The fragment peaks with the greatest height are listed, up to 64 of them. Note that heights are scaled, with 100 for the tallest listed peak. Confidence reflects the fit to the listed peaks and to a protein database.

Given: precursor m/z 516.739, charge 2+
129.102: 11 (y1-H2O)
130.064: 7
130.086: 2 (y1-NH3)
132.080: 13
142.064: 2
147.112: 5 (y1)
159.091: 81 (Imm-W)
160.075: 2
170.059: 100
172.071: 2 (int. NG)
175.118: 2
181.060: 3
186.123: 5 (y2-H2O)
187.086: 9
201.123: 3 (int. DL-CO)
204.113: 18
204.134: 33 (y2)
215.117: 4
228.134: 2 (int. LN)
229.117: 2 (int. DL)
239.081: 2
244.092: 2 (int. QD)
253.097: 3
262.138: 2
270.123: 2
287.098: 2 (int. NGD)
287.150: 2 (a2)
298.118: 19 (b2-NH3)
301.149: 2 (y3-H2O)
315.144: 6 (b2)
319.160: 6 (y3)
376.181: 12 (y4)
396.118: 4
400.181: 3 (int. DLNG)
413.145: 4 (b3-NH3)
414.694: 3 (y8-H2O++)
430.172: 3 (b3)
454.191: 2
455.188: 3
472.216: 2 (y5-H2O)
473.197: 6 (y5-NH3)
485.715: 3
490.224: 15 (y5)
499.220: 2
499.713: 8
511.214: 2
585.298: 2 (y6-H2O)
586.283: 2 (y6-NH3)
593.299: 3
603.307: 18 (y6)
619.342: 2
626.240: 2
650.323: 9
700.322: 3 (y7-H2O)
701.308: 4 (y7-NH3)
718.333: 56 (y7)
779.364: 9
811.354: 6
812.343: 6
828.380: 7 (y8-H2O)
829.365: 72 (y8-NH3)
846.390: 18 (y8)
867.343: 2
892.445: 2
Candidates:
1) WQDLNGDGK, 0.99
Mods: none; Formula: C44H65N13O16; Monoisotopic mass: 1031.4672 Da; Matched intensity: 64%; Backbone bonds with an ion: 8 of 8; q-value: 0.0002; Source protein: SusC-like TonB-dependent receptor (Fjoh_1560, A5FJN2); Location: 862-870; Observed mass: 1031.463 Da

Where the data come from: Species of origin: Flavobacterium johnsoniae UW101. Recorded for this sample: strain: UW101; extract: SDS-PAGE gel bands, trypsin digest. Cleaved with trypsin. What were the spectra measured on? Orbitrap Fusion Lumos.